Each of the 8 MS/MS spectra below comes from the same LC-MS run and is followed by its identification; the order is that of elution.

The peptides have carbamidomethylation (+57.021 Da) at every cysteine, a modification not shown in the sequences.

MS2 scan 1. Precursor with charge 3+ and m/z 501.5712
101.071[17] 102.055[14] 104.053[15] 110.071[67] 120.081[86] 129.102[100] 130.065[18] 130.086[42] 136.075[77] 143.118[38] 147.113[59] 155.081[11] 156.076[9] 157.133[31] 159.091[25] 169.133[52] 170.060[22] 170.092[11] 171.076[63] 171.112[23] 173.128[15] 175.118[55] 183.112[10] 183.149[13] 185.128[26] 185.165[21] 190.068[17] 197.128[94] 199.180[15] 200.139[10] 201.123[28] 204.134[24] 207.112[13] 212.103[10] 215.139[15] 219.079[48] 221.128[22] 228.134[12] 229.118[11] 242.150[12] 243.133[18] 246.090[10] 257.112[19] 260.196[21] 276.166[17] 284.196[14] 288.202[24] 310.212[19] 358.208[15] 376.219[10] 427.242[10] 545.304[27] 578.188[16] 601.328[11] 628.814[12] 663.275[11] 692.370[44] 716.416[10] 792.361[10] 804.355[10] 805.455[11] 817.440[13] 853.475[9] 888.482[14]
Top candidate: DMNMASHVDEILK
Confidence: fairly high
Explained intensity: 25%
Order taken from the database: D1-M2, N3-S6, V8-I11
Fragment annotation:
101.071[17][unknown] 102.055[14][imm E] 104.053[15][imm M] 110.071[67][imm H] 120.081[86][unknown] 129.102[100][y1-H2O] 130.065[18][unknown] 130.086[42][y1-NH3] 136.075[77][unknown] 143.118[38][unknown] 147.113[59][y1] 155.081[11][unknown] 156.076[9][unknown] 157.133[31][unknown] 159.091[25][unknown] 169.133[52][unknown] 170.060[22][unknown] 170.092[11][unknown] 171.076[63][unknown] 171.112[23][unknown] 173.128[15][unknown] 175.118[55][unknown] 183.112[10][unknown] 183.149[13][unknown] 185.128[26][unknown] 185.165[21][unknown] 190.068[17][unknown] 197.128[94][unknown] 199.180[15][unknown] 200.139[10][unknown] 201.123[28][unknown] 204.134[24][unknown] 207.112[13][unknown] 212.103[10][unknown] 215.139[15][unknown] 219.079[48][a2] 221.128[22][unknown] 228.134[12][unknown] 229.118[11][unknown] 242.150[12][unknown] 243.133[18][unknown] 246.090[10][unknown] 257.112[19][unknown] 260.196[21][y2] 276.166[17][unknown] 284.196[14][unknown] 288.202[24][unknown] 310.212[19][unknown] 358.208[15][unknown] 376.219[10][unknown] 427.242[10][y7²⁺] 545.304[27][unknown] 578.188[16][unknown] 601.328[11][unknown] 628.814[12][y11²⁺] 663.275[11][unknown] 692.370[44][unknown] 716.416[10][y6] 792.361[10][unknown] 804.355[10][unknown] 805.455[11][unknown] 817.440[13][unknown] 853.475[9][y7] 888.482[14][unknown]

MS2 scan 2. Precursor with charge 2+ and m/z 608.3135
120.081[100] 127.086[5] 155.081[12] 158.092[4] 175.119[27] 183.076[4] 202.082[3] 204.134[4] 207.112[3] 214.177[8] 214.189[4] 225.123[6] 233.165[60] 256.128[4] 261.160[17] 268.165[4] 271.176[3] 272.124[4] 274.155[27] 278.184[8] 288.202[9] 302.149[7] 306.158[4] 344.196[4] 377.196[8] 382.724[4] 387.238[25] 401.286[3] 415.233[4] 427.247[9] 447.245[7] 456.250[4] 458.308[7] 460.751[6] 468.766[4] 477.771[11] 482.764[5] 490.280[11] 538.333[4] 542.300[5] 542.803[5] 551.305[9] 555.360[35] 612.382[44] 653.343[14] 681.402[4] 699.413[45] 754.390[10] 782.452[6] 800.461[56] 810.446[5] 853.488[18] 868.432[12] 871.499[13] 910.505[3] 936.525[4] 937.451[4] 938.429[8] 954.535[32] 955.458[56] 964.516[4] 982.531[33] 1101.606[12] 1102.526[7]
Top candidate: LFSNTYLAMR
Confidence: high
Explained intensity: 38%
Order taken from the database: none
Fragment annotation:
120.081[100][imm F] 127.086[5][unknown] 155.081[12][unknown] 158.092[4][y1-NH3] 175.119[27][y1] 183.076[4][unknown] 202.082[3][unknown] 204.134[4][unknown] 207.112[3][unknown] 214.177[8][unknown] 214.189[4][unknown] 225.123[6][unknown] 233.165[60][a2] 256.128[4][unknown] 261.160[17][b2] 268.165[4][unknown] 271.176[3][unknown] 272.124[4][unknown] 274.155[27][unknown] 278.184[8][unknown] 288.202[9][unknown] 302.149[7][unknown] 306.158[4][y2] 344.196[4][unknown] 377.196[8][y3] 382.724[4][unknown] 387.238[25][unknown] 401.286[3][unknown] 415.233[4][unknown] 427.247[9][unknown] 447.245[7][unknown] 456.250[4][unknown] 458.308[7][unknown] 460.751[6][unknown] 468.766[4][unknown] 477.771[11][unknown] 482.764[5][unknown] 490.280[11][y4] 538.333[4][unknown] 542.300[5][unknown] 542.803[5][unknown] 551.305[9][unknown] 555.360[35][unknown] 612.382[44][unknown] 653.343[14][y5] 681.402[4][unknown] 699.413[45][unknown] 754.390[10][y6] 782.452[6][unknown] 800.461[56][unknown] 810.446[5][unknown] 853.488[18][unknown] 868.432[12][y7] 871.499[13][unknown] 910.505[3][unknown] 936.525[4][unknown] 937.451[4][y8-H2O] 938.429[8][unknown] 954.535[32][unknown] 955.458[56][y8] 964.516[4][unknown] 982.531[33][unknown] 1101.606[12][unknown] 1102.526[7][y9]

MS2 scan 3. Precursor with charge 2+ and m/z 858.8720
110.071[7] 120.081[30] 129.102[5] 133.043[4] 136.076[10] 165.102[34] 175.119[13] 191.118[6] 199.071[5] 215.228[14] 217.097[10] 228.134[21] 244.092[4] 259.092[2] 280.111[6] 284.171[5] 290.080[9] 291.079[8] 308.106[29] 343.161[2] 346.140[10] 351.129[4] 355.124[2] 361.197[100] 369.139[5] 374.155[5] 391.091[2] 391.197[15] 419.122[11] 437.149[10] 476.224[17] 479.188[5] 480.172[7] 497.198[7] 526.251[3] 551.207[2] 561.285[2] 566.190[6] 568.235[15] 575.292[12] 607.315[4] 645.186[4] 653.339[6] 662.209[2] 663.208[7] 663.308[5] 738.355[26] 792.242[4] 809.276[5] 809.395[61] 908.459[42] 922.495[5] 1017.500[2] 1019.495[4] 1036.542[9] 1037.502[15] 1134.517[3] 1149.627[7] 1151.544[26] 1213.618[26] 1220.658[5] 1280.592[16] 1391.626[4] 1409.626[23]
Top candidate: FCEENEVAYVDWR
Confidence: high
Explained intensity: 65%
Order taken from the database: F1-C2
Fragment annotation:
110.071[7][unknown] 120.081[30][imm F] 129.102[5][unknown] 133.043[4][imm C(cam)] 136.076[10][imm Y] 165.102[34][unknown] 175.119[13][y1] 191.118[6][unknown] 199.071[5][unknown] 215.228[14][unknown] 217.097[10][unknown] 228.134[21][unknown] 244.092[4][internal EN] 259.092[2][internal EE] 280.111[6][a2] 284.171[5][unknown] 290.080[9][internal CE] 291.079[8][unknown] 308.106[29][b2] 343.161[2][internal NEV] 346.140[10][unknown] 351.129[4][unknown] 355.124[2][unknown] 361.197[100][y2] 369.139[5][unknown] 374.155[5][unknown] 391.091[2][unknown] 391.197[15][unknown] 419.122[11][internal CEE] 437.149[10][b3] 476.224[17][y3] 479.188[5][unknown] 480.172[7][unknown] 497.198[7][unknown] 526.251[3][unknown] 551.207[2][unknown] 561.285[2][unknown] 566.190[6][b4] 568.235[15][unknown] 575.292[12][y4] 607.315[4][unknown] 645.186[4][unknown] 653.339[6][unknown] 662.209[2][unknown] 663.208[7][b5-NH3] 663.308[5][unknown] 738.355[26][y5] 792.242[4][b6-NH3] 809.276[5][b6] 809.395[61][y6] 908.459[42][y7] 922.495[5][unknown] 1017.500[2][unknown] 1019.495[4][y8-H2O] 1036.542[9][unknown] 1037.502[15][y8] 1134.517[3][y9-NH3] 1149.627[7][unknown] 1151.544[26][y9] 1213.618[26][unknown] 1220.658[5][unknown] 1280.592[16][y10] 1391.626[4][y11-H2O] 1409.626[23][y11]

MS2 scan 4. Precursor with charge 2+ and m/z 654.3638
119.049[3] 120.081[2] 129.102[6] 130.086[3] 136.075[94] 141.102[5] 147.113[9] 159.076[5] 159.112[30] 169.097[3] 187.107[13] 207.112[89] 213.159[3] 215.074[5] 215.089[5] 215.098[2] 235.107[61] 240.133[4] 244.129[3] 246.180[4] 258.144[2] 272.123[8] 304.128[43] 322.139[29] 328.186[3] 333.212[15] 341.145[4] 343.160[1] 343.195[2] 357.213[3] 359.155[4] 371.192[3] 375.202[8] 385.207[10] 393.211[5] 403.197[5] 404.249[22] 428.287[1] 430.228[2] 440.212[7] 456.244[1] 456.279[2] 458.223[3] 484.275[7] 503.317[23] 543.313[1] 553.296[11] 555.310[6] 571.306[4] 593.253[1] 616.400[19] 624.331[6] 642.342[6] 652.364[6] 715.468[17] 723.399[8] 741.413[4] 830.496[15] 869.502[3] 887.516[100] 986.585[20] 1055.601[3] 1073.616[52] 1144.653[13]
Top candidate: YASVGDVIVASVK
Confidence: high
Explained intensity: 86%
Order taken from the database: none
Fragment annotation:
119.049[3][unknown] 120.081[2][unknown] 129.102[6][y1-H2O] 130.086[3][y1-NH3] 136.075[94][imm Y] 141.102[5][unknown] 147.113[9][y1] 159.076[5][internal AS] 159.112[30][internal SV-CO] 169.097[3][internal SV-H2O] 187.107[13][internal SV] 207.112[89][a2] 213.159[3][internal VI] 215.074[5][unknown] 215.089[5][unknown] 215.098[2][unknown] 235.107[61][b2] 240.133[4][internal ASV-H2O] 244.129[3][internal SVG] 246.180[4][y2] 258.144[2][internal ASV] 272.123[8][internal VGD] 304.128[43][b3-H2O] 322.139[29][b3] 328.186[3][internal DVI] 333.212[15][y3] 341.145[4][unknown] 343.160[1][unknown] 343.195[2][unknown] 357.213[3][internal VASV] 359.155[4][internal SVGD] 371.192[3][internal VGDV] 375.202[8][unknown] 385.207[10][internal GDVI] 393.211[5][unknown] 403.197[5][b4-H2O] 404.249[22][y4] 428.287[1][unknown] 430.228[2][unknown] 440.212[7][unknown] 456.244[1][unknown] 456.279[2][unknown] 458.223[3][unknown] 484.275[7][unknown] 503.317[23][y5] 543.313[1][unknown] 553.296[11][unknown] 555.310[6][unknown] 571.306[4][unknown] 593.253[1][b6] 616.400[19][y6] 624.331[6][unknown] 642.342[6][unknown] 652.364[6][unknown] 715.468[17][y7] 723.399[8][unknown] 741.413[4][unknown] 830.496[15][y8] 869.502[3][y9-H2O] 887.516[100][y9] 986.585[20][y10] 1055.601[3][y11-H2O] 1073.616[52][y11] 1144.653[13][y12]

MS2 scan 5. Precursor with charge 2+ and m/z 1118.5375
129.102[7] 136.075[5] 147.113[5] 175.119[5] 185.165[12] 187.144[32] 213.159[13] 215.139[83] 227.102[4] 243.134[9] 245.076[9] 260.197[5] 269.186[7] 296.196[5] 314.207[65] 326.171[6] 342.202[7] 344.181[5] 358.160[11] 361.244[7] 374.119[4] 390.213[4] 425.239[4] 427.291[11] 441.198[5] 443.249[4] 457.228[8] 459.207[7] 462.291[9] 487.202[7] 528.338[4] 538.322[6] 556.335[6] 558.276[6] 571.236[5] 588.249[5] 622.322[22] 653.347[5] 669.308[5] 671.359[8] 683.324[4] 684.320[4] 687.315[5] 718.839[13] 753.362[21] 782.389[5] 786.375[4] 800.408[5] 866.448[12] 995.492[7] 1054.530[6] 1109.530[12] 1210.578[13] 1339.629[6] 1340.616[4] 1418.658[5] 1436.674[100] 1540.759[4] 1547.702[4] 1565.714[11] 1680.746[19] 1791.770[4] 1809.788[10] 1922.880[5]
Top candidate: TLVLEDEPETNELMCTTLK
Confidence: high
Explained intensity: 87%
Order taken from the database: T1-L2
Fragment annotation:
129.102[7][y1-H2O] 136.075[5][unknown] 147.113[5][y1] 175.119[5][unknown] 185.165[12][internal LV-CO] 187.144[32][a2] 213.159[13][internal LV] 215.139[83][b2] 227.102[4][internal EP] 243.134[9][internal LE] 245.076[9][internal ED] 260.197[5][y2] 269.186[7][unknown] 296.196[5][b3-H2O] 314.207[65][b3] 326.171[6][unknown] 342.202[7][internal VLE] 344.181[5][unknown] 358.160[11][internal LED] 361.244[7][y3] 374.119[4][internal EDE] 390.213[4][unknown] 425.239[4][unknown] 427.291[11][b4] 441.198[5][unknown] 443.249[4][unknown] 457.228[8][internal VLED] 459.207[7][unknown] 462.291[9][y4] 487.202[7][internal LEDE] 528.338[4][a5] 538.322[6][b5-H2O] 556.335[6][b5] 558.276[6][unknown] 571.236[5][internal PETNE] 588.249[5][unknown] 622.322[22][y5] 653.347[5][b6-H2O] 669.308[5][unknown] 671.359[8][b6] 683.324[4][unknown] 684.320[4][internal PETNEL] 687.315[5][unknown] 718.839[13][y12²⁺] 753.362[21][y6] 782.389[5][b7-H2O] 786.375[4][unknown] 800.408[5][b7] 866.448[12][y7] 995.492[7][y8] 1054.530[6][unknown] 1109.530[12][y9] 1210.578[13][y10] 1339.629[6][y11] 1340.616[4][unknown] 1418.658[5][y12-H2O] 1436.674[100][y12] 1540.759[4][unknown] 1547.702[4][y13-H2O] 1565.714[11][y13] 1680.746[19][y14] 1791.770[4][y15-H2O] 1809.788[10][y15] 1922.880[5][y16]

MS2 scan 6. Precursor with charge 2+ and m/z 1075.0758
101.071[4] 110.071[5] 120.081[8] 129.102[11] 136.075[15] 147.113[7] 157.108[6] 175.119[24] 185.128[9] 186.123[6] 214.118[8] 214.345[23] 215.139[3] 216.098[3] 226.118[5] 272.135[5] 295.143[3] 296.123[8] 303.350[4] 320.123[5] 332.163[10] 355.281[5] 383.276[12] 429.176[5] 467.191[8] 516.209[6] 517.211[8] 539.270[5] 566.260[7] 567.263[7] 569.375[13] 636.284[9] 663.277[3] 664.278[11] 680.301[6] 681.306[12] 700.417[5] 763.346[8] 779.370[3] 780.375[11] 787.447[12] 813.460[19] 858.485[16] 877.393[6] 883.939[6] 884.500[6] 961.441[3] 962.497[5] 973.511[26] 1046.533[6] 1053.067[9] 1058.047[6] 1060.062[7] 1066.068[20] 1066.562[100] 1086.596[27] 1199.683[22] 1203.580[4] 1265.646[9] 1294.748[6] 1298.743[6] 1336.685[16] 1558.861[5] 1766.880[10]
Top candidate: RLIPGFEAPSILTYSSQNR
Confidence: fairly high
Explained intensity: 41%
Order taken from the database: R1-I3, P4-E7, P9-L12, T13-Y14, S15-N18
Fragment annotation:
101.071[4][imm Q] 110.071[5][unknown] 120.081[8][imm F] 129.102[11][unknown] 136.075[15][imm Y] 147.113[7][unknown] 157.108[6][y1-H2O] 175.119[24][y1] 185.128[9][unknown] 186.123[6][unknown] 214.118[8][unknown] 214.345[23][unknown] 215.139[3][unknown] 216.098[3][unknown] 226.118[5][unknown] 272.135[5][y2-NH3] 295.143[3][unknown] 296.123[8][unknown] 303.350[4][unknown] 320.123[5][unknown] 332.163[10][unknown] 355.281[5][a3] 383.276[12][b3] 429.176[5][unknown] 467.191[8][unknown] 516.209[6][unknown] 517.211[8][unknown] 539.270[5][unknown] 566.260[7][unknown] 567.263[7][unknown] 569.375[13][unknown] 636.284[9][unknown] 663.277[3][unknown] 664.278[11][unknown] 680.301[6][unknown] 681.306[12][unknown] 700.417[5][unknown] 763.346[8][unknown] 779.370[3][unknown] 780.375[11][unknown] 787.447[12][unknown] 813.460[19][b7] 858.485[16][unknown] 877.393[6][unknown] 883.939[6][y16²⁺] 884.500[6][b8] 961.441[3][unknown] 962.497[5][unknown] 973.511[26][unknown] 1046.533[6][unknown] 1053.067[9][unknown] 1058.047[6][unknown] 1060.062[7][unknown] 1066.068[20][precursor-H2O²⁺] 1066.562[100][precursor-NH3²⁺] 1086.596[27][unknown] 1199.683[22][unknown] 1203.580[4][unknown] 1265.646[9][y11] 1294.748[6][b12] 1298.743[6][unknown] 1336.685[16][y12] 1558.861[5][b14] 1766.880[10][y16]

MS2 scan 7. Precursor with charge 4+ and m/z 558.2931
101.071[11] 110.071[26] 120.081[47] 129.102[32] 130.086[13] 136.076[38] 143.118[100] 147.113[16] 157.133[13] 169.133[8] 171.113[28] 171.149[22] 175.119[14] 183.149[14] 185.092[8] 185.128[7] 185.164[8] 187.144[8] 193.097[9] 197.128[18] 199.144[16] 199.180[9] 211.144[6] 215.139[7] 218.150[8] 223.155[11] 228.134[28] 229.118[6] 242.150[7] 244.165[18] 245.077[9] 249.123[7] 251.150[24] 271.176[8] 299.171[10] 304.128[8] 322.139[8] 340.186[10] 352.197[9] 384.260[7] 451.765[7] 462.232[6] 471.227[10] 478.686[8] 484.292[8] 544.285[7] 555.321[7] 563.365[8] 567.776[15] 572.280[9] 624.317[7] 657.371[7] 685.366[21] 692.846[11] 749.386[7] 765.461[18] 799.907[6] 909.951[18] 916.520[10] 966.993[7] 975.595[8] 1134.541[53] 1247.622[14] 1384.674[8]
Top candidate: GLGALGYTLHLPDDEDRFLK
Confidence: high
Explained intensity: 69%
Order taken from the database: G1-L2, G6-Y7, P12-D16, R17-L19
Fragment annotation:
101.071[11][unknown] 110.071[26][imm H] 120.081[47][imm F] 129.102[32][y1-H2O] 130.086[13][y1-NH3] 136.076[38][imm Y] 143.118[100][a2] 147.113[16][y1] 157.133[13][internal AL-CO] 169.133[8][unknown] 171.113[28][b2] 171.149[22][unknown] 175.119[14][unknown] 183.149[14][internal LP-CO] 185.092[8][unknown] 185.128[7][internal AL] 185.164[8][unknown] 187.144[8][internal TL-CO] 193.097[9][unknown] 197.128[18][internal TL-H2O] 199.144[16][unknown] 199.180[9][unknown] 211.144[6][internal LP] 215.139[7][internal TL] 218.150[8][unknown] 223.155[11][internal LH-CO] 228.134[28][b3] 229.118[6][unknown] 242.150[7][internal LGA] 244.165[18][unknown] 245.077[9][internal DE] 249.123[7][unknown] 251.150[24][internal LH] 271.176[8][a4] 299.171[10][b4] 304.128[8][internal GYT-H2O] 322.139[8][internal GYT] 340.186[10][unknown] 352.197[9][internal TLH] 384.260[7][unknown] 451.765[7][unknown] 462.232[6][y11³⁺] 471.227[10][unknown] 478.686[8][unknown] 484.292[8][unknown] 544.285[7][unknown] 555.321[7][unknown] 563.365[8][y4] 567.776[15][y9²⁺] 572.280[9][unknown] 624.317[7][y10²⁺] 657.371[7][unknown] 685.366[21][unknown] 692.846[11][y11²⁺] 749.386[7][y12²⁺] 765.461[18][unknown] 799.907[6][y13²⁺] 909.951[18][y15²⁺] 916.520[10][unknown] 966.993[7][unknown] 975.595[8][unknown] 1134.541[53][y9] 1247.622[14][y10] 1384.674[8][y11]

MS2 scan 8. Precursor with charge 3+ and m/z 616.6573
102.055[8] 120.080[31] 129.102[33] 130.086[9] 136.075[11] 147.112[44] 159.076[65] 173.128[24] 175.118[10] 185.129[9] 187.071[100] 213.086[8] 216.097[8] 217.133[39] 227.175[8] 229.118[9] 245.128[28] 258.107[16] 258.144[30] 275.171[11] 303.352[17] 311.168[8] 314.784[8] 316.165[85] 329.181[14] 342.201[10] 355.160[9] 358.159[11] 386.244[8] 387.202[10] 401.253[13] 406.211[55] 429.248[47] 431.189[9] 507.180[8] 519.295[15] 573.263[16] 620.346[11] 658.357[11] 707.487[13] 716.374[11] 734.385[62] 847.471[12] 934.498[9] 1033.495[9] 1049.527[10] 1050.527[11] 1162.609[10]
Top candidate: DAAPFAILDSINTIMQK
Confidence: high
Explained intensity: 83%
Order taken from the database: D1-A2, F5-A6
Fragment annotation:
102.055[8][unknown] 120.080[31][imm F] 129.102[33][y1-H2O] 130.086[9][y1-NH3] 136.075[11][unknown] 147.112[44][y1] 159.076[65][a2] 173.128[24][unknown] 175.118[10][unknown] 185.129[9][internal AI] 187.071[100][b2] 213.086[8][unknown] 216.097[8][internal NT] 217.133[39][internal PF-CO] 227.175[8][internal IL] 229.118[9][internal LD] 245.128[28][internal PF] 258.107[16][b3] 258.144[30][y2-NH3] 275.171[11][y2] 303.352[17][unknown] 311.168[8][unknown] 314.784[8][unknown] 316.165[85][internal APF] 329.181[14][internal INT] 342.201[10][internal ILD] 355.160[9][b4] 358.159[11][unknown] 386.244[8][unknown] 387.202[10][internal AAPF] 401.253[13][unknown] 406.211[55][y3] 429.248[47][internal PFAI] 431.189[9][unknown] 507.180[8][unknown] 519.295[15][y4] 573.263[16][b6] 620.346[11][y5] 658.357[11][unknown] 707.487[13][unknown] 716.374[11][y6-H2O] 734.385[62][y6] 847.471[12][y7] 934.498[9][y8] 1033.495[9][unknown] 1049.527[10][y9] 1050.527[11][y9 iso1] 1162.609[10][y10]

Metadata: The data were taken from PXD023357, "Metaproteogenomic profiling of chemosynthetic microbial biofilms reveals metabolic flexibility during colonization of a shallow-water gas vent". Metaproteogenomic study of filamentous chemosynthetic microbial biofilms at a shallow-water CO2/H2S gas vent, comparing a young biofilm (grown 4 days on glass slides) with an established filament community on rocks. One sample of each stage was analysed by label-free metaproteomics, with metagenomes used for protein identification. Recorded for this sample: organism: microbial mat metagenome (Epsilon- and Gammaproteobacteria); material: filamentous microbial biofilm; setting: shallow-water marine gas vent, about 3 m depth; extract: total protein, Laemmli buffer and urea, in-gel trypsin digest; method: label-free nanoLC-MS/MS, C18, Q Exactive HF, data-dependent acquisition. Proteins were subjected to digestion with trypsin.